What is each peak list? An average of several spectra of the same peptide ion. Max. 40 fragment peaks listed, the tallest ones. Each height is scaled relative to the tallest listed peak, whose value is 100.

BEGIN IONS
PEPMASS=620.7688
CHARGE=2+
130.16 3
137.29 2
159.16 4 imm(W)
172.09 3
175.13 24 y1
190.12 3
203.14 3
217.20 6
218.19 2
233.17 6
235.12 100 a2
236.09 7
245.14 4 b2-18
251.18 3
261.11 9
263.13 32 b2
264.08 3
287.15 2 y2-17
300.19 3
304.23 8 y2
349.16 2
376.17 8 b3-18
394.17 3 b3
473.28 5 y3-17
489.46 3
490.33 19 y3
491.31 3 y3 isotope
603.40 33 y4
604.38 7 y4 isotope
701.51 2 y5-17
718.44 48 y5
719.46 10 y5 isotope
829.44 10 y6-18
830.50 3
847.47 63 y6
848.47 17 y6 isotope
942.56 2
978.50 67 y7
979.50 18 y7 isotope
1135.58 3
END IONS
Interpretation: DFMEDLWER, 0.99
Mods: none
Calculated monoisotopic mass: 1239.5230 Da
Cleavages seen: 7 of 8

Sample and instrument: Taxonomy: Zea mays. Fragmentation was done with HCD. MS2 resolution: low (0.5 m/z tolerance).